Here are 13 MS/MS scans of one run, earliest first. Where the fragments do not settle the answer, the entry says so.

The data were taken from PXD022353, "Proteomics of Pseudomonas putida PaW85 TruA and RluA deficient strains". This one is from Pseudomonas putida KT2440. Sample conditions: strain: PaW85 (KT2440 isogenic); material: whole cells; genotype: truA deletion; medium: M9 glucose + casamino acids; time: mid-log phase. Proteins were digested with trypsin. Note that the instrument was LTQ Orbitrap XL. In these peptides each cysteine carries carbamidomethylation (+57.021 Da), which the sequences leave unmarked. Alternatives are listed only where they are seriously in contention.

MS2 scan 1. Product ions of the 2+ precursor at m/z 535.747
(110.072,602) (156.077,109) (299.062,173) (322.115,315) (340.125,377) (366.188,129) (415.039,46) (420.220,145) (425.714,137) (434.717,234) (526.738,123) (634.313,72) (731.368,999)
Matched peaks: 731.37 = y7, 110.07 = immonium H, 340.13 = b3, 322.12 = b3-H2O, 434.72 = y8++, 420.22 = y4, 425.71 = y8-H2O++, 366.19 = y7++, 526.74 = parent-H2O++, 634.31 = y6
Candidate: SDHPVDASSR - high, 90%
PTMs: none; Measured neutral mass: 1069.479 Da

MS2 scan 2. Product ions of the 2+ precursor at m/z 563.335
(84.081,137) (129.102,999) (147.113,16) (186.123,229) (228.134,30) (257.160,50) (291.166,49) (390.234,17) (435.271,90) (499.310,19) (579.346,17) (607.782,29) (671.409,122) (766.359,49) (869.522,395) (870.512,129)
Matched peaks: 129.10 = y1-H2O, 869.52 = y9, 186.12 = y2-H2O, 84.08 = immonium K-NH3, 671.41 = y7, 257.16 = b3, 291.17 = y3, 499.31 = y10++, 390.23 = y4, 147.11 = y1
Candidate: AGKPTPALVSGK - very high, 99%
PTMs: none; Measured neutral mass: 1124.655 Da

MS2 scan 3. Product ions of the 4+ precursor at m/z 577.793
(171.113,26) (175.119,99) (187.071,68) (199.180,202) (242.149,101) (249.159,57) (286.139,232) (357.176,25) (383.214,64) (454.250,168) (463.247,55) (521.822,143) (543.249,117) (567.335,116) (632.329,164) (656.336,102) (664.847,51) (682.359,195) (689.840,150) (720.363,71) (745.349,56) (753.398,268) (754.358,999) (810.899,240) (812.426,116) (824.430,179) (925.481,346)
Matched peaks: 925.48 = y9, 753.40 = y7, 810.90 = y16-NH3++, 286.14 = b3, 682.36 = y6, 824.43 = y8, 454.25 = y4, 567.34 = y5, 175.12 = y1, 187.07 = b2, 383.21 = y3, 463.25 = y9++, 171.11 = VA internal, 357.18 = b4
Candidate: ADVAVTNKADDSPVTAADLAAHR - very high, 99%
PTMs: none; Measured neutral mass: 2307.143 Da

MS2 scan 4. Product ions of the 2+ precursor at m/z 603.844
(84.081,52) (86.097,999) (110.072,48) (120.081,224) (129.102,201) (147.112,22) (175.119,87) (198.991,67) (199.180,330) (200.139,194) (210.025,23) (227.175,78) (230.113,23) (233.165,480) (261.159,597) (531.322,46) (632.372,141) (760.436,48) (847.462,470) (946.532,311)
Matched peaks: 86.10 = immonium L/I, 261.16 = b2, 233.17 = a2, 847.46 = y8, 946.53 = y9, 120.08 = immonium F, 632.37 = y6, 175.12 = y1, 760.44 = y7, 531.32 = y5, 230.11 = QT internal
Candidate: LFVSQTAITAR - very high, 99%
PTMs: none; Measured neutral mass: 1205.673 Da

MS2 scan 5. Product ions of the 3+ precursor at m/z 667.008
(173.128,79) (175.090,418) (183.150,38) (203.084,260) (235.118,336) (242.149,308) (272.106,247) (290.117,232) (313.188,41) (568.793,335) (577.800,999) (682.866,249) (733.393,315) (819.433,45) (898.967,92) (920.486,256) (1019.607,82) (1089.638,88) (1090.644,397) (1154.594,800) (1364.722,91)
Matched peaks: 577.80 = y11++, 1154.59 = y11, 175.09 = a2, 235.12 = PH internal, 568.79 = y11-H2O++, 733.39 = y14++, 203.08 = b2, 920.49 = y9, 682.87 = y13++, 272.11 = b3-H2O, 290.12 = b3, 898.97 = y17++, 1364.72 = y13, 819.43 = y8
Candidate: MASLMTPIPHTSAAQTVSR - high, 90%
PTMs: none; Measured neutral mass: 1998.002 Da

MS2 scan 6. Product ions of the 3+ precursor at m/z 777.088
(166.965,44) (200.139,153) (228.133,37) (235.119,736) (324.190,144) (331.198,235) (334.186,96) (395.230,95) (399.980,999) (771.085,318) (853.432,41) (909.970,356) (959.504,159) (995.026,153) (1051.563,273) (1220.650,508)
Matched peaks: 1220.65 = y10, 909.97 = y15++, 771.09 = parent-H2O+++, 1051.56 = y18++, 331.20 = y3, 959.50 = y16++, 200.14 = a2, 995.03 = y17++, 324.19 = b3-NH3, 395.23 = b4-NH3, 853.43 = y14++, 228.13 = b2
Candidate: QVLAVIQIEDEHERQPLPSK - high, 90%
PTMs: none; Measured neutral mass: 2328.242 Da

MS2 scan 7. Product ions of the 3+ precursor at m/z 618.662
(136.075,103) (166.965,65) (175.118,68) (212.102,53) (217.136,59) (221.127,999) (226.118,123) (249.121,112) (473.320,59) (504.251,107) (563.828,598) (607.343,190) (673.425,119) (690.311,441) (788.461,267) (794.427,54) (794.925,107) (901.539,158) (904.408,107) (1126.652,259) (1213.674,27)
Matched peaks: 221.13 = a2, 563.83 = y10++, 788.46 = y7, 1126.65 = y10, 607.34 = y11++, 901.54 = y8, 226.12 = PQ internal, 673.43 = y6, 249.12 = b2, 794.93 = y14-NH3++, 136.08 = immonium Y, 175.12 = y1, 473.32 = y4, 794.43 = y14-H2O++, 1213.67 = y11
Candidate: TFQTYSPQIDSLAVKR - very high, 99%
PTMs: none; Measured neutral mass: 1852.964 Da

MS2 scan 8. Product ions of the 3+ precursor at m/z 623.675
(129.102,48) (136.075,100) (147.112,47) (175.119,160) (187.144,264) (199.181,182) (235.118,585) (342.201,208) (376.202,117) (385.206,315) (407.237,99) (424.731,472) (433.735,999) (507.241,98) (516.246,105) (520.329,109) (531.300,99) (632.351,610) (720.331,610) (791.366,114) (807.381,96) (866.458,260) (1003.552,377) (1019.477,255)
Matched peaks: 433.74 = y7++, 632.35 = y5, 235.12 = PH internal, 424.73 = y7-H2O++, 1003.55 = b10, 385.21 = y6++, 866.46 = y7, 175.12 = y1, 376.20 = y6-H2O++, 520.33 = b5, 531.30 = y4, 407.24 = b4, 129.10 = a2
Candidate: VGLHLTGPLDPHTGWIR - high, 90%
PTMs: none; Measured neutral mass: 1868.003 Da

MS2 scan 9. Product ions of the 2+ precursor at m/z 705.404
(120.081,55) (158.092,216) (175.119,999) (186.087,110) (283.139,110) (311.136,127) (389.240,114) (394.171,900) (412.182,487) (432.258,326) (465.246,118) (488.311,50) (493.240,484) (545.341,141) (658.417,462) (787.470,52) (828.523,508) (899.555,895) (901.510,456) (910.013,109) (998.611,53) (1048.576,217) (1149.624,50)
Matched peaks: 394.17 = b5-H2O, 899.56 = y9, 828.52 = y8, 412.18 = b5, 493.24 = b6-H2O, 658.42 = y6, 311.14 = b4, 389.24 = y3, 283.14 = a4, 998.61 = y10, 488.31 = y4
Candidate: [-17.0265]-QAGATVAGLGIVIEK - very high, 99%
PTMs: cyclisation to pyroglutamate on the N-terminus; Measured neutral mass: 1408.793 Da
Looks chimeric with: GTTTFNELLGLSR, charge 2, m/z 704.88; its peaks: 175.12 = y1, 432.26 = y4, 545.34 = y5, 787.47 = y7, 901.51 = y8, 1048.58 = y9, 1149.62 = y10

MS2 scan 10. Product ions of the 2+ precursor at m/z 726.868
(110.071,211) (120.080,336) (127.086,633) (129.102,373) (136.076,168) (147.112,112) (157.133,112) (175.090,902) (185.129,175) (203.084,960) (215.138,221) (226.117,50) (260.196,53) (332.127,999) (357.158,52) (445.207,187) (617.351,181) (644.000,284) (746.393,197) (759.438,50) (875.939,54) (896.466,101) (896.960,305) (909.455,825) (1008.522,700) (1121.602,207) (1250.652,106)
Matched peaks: 332.13 = b3, 203.08 = b2, 175.09 = a2, 909.46 = y7, 1008.52 = y8, 129.10 = y1-H2O, 1121.60 = y9, 746.39 = y6, 445.21 = b4, 617.35 = y5, 136.08 = immonium Y, 147.11 = y1, 1250.65 = y10, 260.20 = y2
Candidate: AMEIVYELDELK - very high, 99%
PTMs: none; Measured neutral mass: 1451.721 Da

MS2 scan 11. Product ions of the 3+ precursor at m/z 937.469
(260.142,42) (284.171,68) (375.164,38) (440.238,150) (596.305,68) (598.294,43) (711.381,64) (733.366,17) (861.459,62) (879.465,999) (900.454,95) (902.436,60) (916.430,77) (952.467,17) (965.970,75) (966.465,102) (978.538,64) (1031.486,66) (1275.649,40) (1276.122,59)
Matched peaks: 879.47 = y8, 440.24 = y8++, 966.47 = b16++, 596.31 = PAIAQD internal, 284.17 = y2, 1031.49 = b8, 711.38 = y6, 978.54 = y9, 861.46 = y8-H2O, 1276.12 = y22++, 598.29 = y5, 260.14 = b2, 375.16 = b3, 733.37 = y14++
Candidate: MKDWLDEIKWDSDGLVPAIAQDHK - moderate, 65%; or MKDWLDEIKWNSDGLVPAIAQDHK as its M+1 isotope - very low, 15%; or MKDWLDEIKWDSNGLVPAIAQDHK as its M+1 isotope - very low, 10%
More than one sequence is compatible with the scan.
Measured neutral mass: 2809.385 Da

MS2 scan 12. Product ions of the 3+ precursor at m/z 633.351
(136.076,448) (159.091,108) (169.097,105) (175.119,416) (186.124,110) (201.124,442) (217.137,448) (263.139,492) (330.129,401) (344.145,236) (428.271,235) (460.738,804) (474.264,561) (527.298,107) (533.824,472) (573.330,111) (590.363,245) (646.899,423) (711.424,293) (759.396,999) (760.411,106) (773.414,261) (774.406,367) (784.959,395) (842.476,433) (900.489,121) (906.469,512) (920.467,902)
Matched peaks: 533.82 = y9++, 842.48 = y14++, 646.90 = y11++, 175.12 = y1, 330.13 = b3, 784.96 = y13++, 711.42 = y12++, 590.36 = y10++, 428.27 = y3
Candidate: VDDFEILPLSLLDRPR - very high, 99%
PTMs: none; Measured neutral mass: 1897.031 Da

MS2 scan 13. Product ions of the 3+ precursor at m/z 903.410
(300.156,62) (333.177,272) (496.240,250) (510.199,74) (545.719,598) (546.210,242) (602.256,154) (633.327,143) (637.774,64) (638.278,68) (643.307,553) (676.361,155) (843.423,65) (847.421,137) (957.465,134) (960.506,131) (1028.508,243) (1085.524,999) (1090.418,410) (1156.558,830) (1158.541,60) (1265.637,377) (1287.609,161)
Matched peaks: 1085.52 = y10, 1156.56 = y11, 643.31 = y5, 1090.42 = b9, 333.18 = y3, 496.24 = y4, 1028.51 = y9, 1287.61 = y12, 957.47 = y8, 843.42 = y7
Candidate: EQMNEQMQALAFMAGANSIFYGEK - high, 90%
PTMs: none; Measured neutral mass: 2707.208 Da